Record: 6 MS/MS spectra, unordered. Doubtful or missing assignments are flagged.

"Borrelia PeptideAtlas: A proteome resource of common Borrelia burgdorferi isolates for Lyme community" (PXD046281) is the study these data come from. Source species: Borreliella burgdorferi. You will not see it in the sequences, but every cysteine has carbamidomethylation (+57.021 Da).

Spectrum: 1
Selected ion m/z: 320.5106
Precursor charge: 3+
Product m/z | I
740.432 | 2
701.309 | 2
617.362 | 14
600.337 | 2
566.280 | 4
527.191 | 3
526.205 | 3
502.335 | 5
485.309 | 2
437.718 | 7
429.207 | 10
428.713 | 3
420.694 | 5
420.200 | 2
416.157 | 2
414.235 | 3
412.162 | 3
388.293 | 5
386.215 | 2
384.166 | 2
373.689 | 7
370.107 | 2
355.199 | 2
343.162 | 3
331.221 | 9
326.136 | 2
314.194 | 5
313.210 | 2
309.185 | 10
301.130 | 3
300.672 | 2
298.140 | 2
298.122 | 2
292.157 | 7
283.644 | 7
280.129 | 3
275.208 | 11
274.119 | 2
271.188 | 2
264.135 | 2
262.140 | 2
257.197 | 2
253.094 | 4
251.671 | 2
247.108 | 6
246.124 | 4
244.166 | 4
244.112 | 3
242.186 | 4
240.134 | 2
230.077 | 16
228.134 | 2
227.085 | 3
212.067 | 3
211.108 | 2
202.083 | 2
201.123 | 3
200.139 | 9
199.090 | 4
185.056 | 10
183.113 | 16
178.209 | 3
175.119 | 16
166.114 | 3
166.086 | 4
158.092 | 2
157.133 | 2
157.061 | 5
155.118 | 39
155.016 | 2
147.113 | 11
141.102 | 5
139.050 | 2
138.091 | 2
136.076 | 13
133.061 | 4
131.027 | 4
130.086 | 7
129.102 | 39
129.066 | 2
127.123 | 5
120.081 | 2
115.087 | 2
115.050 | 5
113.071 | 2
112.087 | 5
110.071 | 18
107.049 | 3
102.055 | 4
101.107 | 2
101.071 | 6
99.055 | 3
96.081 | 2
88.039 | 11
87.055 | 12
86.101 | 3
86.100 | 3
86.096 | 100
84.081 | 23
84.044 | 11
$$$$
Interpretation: NN(+0.98)IDNIKK (likely, 65%); N(+0.98)NIDNIKK (unlikely, 35%)
Measured neutral mass: 958.510 Da
What each peak is (top candidate): 147.113 -> y1, 275.208 -> y2, 388.293 -> y3, 502.335 -> y4, 251.671 -> y4++, 617.362 -> y5, 309.185 -> y5++, 230.077 -> b2, 343.162 -> b3, 129.102 -> y1-H2O, 130.086 -> y1-NH3, 257.197 -> y2-H2O, 485.309 -> y4-NH3, 600.337 -> y5-NH3, 300.672 -> y5-NH3++, 414.235 -> y7-H2O++, 212.067 -> b2-H2O, 326.136 -> b3-NH3, 87.055 -> a1, 202.083 -> a2, 84.081 -> immonium K-NH3, 86.096 -> immonium L/I, 88.039 -> immonium D, 101.107 -> immonium K

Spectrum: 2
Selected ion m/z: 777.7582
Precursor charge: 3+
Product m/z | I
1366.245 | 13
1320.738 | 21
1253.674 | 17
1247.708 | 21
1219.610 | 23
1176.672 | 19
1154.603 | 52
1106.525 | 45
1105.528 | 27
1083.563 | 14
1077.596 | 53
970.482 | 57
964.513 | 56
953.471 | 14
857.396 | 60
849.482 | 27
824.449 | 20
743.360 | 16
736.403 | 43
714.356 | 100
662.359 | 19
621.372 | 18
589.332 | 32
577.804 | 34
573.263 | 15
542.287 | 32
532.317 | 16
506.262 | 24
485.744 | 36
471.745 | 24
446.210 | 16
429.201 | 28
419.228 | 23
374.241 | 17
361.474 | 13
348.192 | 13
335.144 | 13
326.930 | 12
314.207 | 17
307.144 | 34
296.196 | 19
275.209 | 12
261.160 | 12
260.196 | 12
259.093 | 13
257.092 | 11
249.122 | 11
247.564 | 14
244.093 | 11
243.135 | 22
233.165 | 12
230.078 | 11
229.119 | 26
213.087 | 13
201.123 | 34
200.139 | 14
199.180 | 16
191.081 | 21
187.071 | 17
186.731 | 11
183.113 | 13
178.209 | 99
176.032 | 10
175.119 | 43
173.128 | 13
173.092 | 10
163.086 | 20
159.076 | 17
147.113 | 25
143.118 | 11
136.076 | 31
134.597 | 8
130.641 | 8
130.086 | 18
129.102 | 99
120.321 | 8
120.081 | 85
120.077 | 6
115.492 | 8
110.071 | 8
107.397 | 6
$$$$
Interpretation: RPLNDM(+15.99)NLLAVIDLFSQNLK at M+1 (confident, 99%)
Modifications: oxidation on M6
Formula: C103H172N28O31S
Measured neutral mass: 2330.253 Da (M+1 peak)
Order taken from the database: R1-M6, S16-Q17
What each peak is: 147.113 -> y1, 260.196 -> y2, 374.241 -> y3, 589.332 -> y5, 736.403 -> y6, 849.482 -> y7, 964.513 -> y8, 1077.596 -> y9, 1176.672 -> y10, 1247.708 -> y11, 743.360 -> b6, 857.396 -> b7, 429.201 -> b7++, 970.482 -> b8, 485.744 -> b8++, 1083.563 -> b9, 542.287 -> b9++, 1154.603 -> b10, 577.804 -> b10++, 1253.674 -> b11, 129.102 -> y1-H2O, 130.086 -> y1-NH3, 175.119 -> b3-H2O++, 201.123 -> int(ID-CO), 229.119 -> int(ID), 230.078 -> int(ND), 233.165 -> int(LF-CO), 261.160 -> int(LF), 348.192 -> int(LFS), 120.081 -> immonium F

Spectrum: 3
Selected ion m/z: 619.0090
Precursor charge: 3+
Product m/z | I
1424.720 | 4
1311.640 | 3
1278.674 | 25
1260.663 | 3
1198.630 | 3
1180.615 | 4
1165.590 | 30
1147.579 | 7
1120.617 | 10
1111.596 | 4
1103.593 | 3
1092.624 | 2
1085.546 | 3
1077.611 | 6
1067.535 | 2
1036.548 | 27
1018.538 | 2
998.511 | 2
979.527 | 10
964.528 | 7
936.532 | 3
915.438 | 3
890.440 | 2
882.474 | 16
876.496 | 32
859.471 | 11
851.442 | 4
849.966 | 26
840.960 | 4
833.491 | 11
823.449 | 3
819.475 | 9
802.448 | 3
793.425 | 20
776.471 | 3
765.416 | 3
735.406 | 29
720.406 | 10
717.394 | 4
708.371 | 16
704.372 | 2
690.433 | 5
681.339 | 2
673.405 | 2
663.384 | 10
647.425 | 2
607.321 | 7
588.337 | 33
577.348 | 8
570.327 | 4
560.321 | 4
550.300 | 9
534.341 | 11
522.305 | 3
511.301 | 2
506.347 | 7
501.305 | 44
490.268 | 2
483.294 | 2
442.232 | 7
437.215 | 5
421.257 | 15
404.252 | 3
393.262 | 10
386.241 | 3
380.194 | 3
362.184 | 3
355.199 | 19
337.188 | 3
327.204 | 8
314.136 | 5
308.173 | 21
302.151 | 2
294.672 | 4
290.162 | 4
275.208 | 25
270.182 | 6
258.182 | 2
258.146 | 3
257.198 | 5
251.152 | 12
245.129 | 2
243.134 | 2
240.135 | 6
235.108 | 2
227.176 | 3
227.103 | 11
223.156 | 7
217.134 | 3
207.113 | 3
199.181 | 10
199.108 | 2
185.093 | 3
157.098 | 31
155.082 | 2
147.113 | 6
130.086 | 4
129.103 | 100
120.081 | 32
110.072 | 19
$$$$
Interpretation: (+42.01)-ILGLHLEGPFFSPEKK at M+1 (confident, 99%)
Modifications: acetylation on the N-terminus
Formula: C89H136N20O23
Measured neutral mass: 1854.005 Da (M+1 peak)
Order taken from the database: G3-L4
What each peak is: 147.113 -> y1, 275.208 -> y2, 404.252 -> y3, 501.305 -> y4, 588.337 -> y5, 294.672 -> y5++, 735.406 -> y6, 882.474 -> y7, 979.527 -> y8, 490.268 -> y8++, 1036.548 -> y9, 1165.590 -> y10, 1278.674 -> y11, 708.371 -> y12++, 793.425 -> y14++, 849.966 -> y15++, 560.321 -> b10++, 129.103 -> y1-H2O, 130.086 -> y1-NH3, 257.198 -> y2-H2O, 258.182 -> y2-NH3, 386.241 -> y3-H2O, 483.294 -> y4-H2O, 570.327 -> y5-H2O, 717.394 -> y6-H2O, 1018.538 -> y9-H2O, 1147.579 -> y10-H2O, 1260.663 -> y11-H2O, 840.960 -> y15-H2O++, 155.082 -> int(GP), 157.098 -> int(SP-CO), 185.093 -> int(SP), 199.108 -> int(PE-CO), 207.113 -> int(FS-CO), 217.134 -> int(PF-CO), 223.156 -> int(LH-CO), 227.103 -> int(PE), 235.108 -> int(FS), 240.135 -> int(EK-H2O), 243.134 -> int(LE), 245.129 -> int(PF), 251.152 -> int(LH), 258.146 -> int(EK), 302.151 -> int(GPF), 308.173 -> int(GLH), 314.136 -> int(SPE), 337.188 -> int(PEK-H2O), 355.199 -> int(PEK), 362.184 -> int(HLE-H2O), 380.194 -> int(HLE), 421.257 -> int(LGLH), 437.215 -> int(HLEG), 442.232 -> int(SPEK), 110.072 -> immonium H, 120.081 -> immonium F

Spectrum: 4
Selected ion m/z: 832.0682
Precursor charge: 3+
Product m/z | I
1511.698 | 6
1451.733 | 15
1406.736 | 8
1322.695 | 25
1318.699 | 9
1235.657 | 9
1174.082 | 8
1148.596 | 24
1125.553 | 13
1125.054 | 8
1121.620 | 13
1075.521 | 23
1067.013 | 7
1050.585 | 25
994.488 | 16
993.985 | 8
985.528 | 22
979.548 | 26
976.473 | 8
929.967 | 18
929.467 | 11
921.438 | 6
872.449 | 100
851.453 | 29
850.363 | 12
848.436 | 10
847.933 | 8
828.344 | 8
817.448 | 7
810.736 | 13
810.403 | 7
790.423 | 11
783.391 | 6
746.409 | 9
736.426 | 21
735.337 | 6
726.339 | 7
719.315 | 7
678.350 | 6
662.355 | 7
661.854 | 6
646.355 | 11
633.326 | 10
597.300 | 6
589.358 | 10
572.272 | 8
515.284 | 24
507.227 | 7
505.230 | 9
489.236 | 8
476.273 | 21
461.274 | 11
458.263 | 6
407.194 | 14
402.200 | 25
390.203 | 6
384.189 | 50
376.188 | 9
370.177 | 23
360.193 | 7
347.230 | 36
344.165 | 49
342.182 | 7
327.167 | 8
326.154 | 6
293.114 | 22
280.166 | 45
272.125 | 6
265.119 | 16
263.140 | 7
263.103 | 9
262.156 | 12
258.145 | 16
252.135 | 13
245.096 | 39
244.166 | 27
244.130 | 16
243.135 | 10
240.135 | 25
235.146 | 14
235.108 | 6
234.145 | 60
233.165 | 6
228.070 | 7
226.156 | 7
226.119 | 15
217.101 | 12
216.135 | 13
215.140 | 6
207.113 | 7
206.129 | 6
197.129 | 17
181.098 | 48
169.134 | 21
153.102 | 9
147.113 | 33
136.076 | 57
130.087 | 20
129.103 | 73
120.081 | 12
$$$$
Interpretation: M(+15.99)PVYEYDKESNAAKDFLELSK at M+1 (confident, 99%)
Modifications: oxidation on M1
Formula: C111H169N25O38S
Measured neutral mass: 2493.183 Da (M+1 peak)
Order taken from the database: M1-P2
What each peak is: 147.113 -> y1, 234.145 -> y2, 347.230 -> y3, 476.273 -> y4, 589.358 -> y5, 736.426 -> y6, 851.453 -> y7, 979.548 -> y8, 1050.585 -> y9, 1121.620 -> y10, 1235.657 -> y11, 1322.695 -> y12, 661.854 -> y12++, 1451.733 -> y13, 790.423 -> y14++, 847.933 -> y15++, 929.467 -> y16++, 993.985 -> y17++, 1075.521 -> y18++, 1125.054 -> y19++, 245.096 -> b2, 344.165 -> b3, 507.227 -> b4, 129.103 -> y1-H2O, 130.087 -> y1-NH3, 216.135 -> y2-H2O, 458.263 -> y4-H2O, 1067.013 -> y18-NH3++, 181.098 -> b2-CH4SO, 280.166 -> b3-CH4SO, 326.154 -> b3-H2O, 572.272 -> b5-CH4SO, 735.337 -> b6-CH4SO, 850.363 -> b7-CH4SO, 217.101 -> a2, 810.403 -> precursor-CH4SO+++, 360.193 -> int(PVY), 376.188 -> int(DFL), 390.203 -> int(FLE), 407.194 -> int(YDK), 489.236 -> int(PVYE), 505.230 -> int(DFLE), 120.081 -> immonium F, 136.076 -> immonium Y, 235.146 -> y2 M+1, 662.355 -> y12++ M+1, 810.736 -> precursor-CH4SO+++ M+1, 848.436 -> y15++ M+1, 929.967 -> y16++ M+1, 994.488 -> y17++ M+1, 1125.553 -> y19++ M+1

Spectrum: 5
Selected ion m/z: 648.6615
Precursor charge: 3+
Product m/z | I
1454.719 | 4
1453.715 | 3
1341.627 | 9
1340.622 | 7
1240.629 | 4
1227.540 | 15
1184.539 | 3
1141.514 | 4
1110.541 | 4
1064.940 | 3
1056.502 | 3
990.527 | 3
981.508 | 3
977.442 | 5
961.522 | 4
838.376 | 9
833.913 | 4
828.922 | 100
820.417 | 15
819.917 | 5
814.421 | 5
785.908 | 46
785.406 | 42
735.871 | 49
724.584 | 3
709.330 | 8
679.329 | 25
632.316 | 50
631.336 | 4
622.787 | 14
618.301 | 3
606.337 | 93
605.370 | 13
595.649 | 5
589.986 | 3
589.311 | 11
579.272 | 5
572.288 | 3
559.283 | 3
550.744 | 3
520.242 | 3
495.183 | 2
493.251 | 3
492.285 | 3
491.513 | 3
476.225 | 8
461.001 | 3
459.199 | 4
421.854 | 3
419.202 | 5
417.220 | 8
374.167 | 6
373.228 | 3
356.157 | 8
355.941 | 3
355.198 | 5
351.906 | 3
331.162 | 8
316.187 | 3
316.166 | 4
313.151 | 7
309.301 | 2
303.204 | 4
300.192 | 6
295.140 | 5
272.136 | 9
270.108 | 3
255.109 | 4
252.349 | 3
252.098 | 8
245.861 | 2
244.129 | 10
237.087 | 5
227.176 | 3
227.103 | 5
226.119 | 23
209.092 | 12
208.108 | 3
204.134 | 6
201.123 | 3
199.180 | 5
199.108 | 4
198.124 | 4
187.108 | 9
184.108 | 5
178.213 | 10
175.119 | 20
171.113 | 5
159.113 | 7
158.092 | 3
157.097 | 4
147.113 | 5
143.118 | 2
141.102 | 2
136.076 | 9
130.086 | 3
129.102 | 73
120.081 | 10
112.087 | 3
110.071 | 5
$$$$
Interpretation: (+42.01)-DKSVLLSYREYENQR at M+2 (confident, 99%)
Modifications: acetylation on the N-terminus
Formula: C84H132N24O29
Measured neutral mass: 1942.963 Da (M+2 peak)
Order taken from the database: Y8-R9, Y11-E12, N13-Q14
What each peak is: 175.119 -> y1, 417.220 -> y3, 709.330 -> y5, 838.376 -> y6, 579.272 -> y8++, 622.787 -> y9++, 679.329 -> y10++, 735.871 -> y11++, 785.406 -> y12++, 828.922 -> y13++, 595.649 -> y14+++, 158.092 -> y1-NH3, 977.442 -> y7-NH3, 1227.540 -> y9-NH3, 1340.622 -> y10-NH3, 1453.715 -> y11-NH3, 819.917 -> y13-H2O++, 300.192 -> int(SVL), 112.087 -> immonium R-NH3, 136.076 -> immonium Y, 785.908 -> y12++ M+1, 820.417 -> y13-H2O++ M+1, 1341.627 -> y10-NH3 M+1, 1454.719 -> y11-NH3 M+1

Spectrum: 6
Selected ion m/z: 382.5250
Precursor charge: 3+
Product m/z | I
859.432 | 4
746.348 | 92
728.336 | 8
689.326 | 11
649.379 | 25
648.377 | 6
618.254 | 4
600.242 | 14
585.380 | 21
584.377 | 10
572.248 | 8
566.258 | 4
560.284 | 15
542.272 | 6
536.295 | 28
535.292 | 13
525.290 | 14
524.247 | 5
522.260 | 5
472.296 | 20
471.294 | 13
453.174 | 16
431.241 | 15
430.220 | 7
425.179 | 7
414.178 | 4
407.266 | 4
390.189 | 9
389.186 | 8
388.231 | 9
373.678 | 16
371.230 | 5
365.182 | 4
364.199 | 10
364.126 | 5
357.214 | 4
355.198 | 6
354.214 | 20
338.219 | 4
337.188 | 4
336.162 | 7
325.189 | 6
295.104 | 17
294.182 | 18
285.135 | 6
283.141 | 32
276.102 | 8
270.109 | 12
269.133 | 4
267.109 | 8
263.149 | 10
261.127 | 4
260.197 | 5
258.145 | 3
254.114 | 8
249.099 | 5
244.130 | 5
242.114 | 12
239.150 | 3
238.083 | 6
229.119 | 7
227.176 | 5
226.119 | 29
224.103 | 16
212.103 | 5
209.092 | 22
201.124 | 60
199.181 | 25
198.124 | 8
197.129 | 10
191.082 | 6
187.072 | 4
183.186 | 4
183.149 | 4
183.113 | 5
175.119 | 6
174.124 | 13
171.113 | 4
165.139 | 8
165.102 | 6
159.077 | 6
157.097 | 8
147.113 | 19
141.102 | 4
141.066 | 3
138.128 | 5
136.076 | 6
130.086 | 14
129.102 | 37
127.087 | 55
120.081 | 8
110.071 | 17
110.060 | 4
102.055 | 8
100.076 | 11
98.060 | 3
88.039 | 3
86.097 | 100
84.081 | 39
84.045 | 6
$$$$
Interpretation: none found
Measured neutral mass: 1144.553 Da